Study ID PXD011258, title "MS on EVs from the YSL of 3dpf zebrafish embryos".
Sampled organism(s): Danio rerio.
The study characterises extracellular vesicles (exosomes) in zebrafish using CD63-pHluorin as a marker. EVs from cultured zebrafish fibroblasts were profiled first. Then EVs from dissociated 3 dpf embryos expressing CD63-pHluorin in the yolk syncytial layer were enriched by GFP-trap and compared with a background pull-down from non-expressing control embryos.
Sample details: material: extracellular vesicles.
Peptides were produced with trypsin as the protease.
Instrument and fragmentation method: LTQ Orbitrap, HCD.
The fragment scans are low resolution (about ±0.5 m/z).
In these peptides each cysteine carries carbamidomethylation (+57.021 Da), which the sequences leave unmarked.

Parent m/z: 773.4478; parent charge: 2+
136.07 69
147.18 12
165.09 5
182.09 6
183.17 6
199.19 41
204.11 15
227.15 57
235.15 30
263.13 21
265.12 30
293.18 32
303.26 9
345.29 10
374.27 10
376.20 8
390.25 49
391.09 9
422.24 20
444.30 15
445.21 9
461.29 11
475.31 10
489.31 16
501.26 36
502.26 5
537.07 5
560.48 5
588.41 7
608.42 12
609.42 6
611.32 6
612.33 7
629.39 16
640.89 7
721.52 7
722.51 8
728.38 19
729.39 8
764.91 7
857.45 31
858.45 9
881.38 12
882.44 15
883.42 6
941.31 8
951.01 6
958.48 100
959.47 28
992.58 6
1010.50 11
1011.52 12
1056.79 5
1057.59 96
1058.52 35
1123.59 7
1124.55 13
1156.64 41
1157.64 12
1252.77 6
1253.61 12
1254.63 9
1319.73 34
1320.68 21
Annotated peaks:
147.18 y1+
444.30 y4+
501.26 y5+
629.39 y6+
728.38 y7+
857.45 y8+
958.48 y9+
1057.59 y10+
1156.64 y11+
1319.73 y12+
227.15 b2+
390.25 b3+
489.31 b4+
588.41 b5+
611.32 y6-H2O+
612.33 y6-NH3+
199.19 a2+
461.29 a4+
560.48 a5+
136.07 Y immonium
391.09 b3+ 13C
502.26 y5+ 13C
729.39 y7+ 13C
858.45 y8+ 13C
959.47 y9+ 13C
1058.52 y10+ 13C
1157.64 y11+ 13C
1320.68 y12+ 13C
Peptide call: LLYVVTEVQGPSIK
Confidence in the match: almost certain, 99%
Explained intensity: 67%
Bond coverage: 10 of 13
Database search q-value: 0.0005
From protein: Transformation/transcription domain-associated protein (trrap, A0A0R4ITC5)
Location: 901-914
Organism: Danio rerio
Observed mass: 1544.881 Da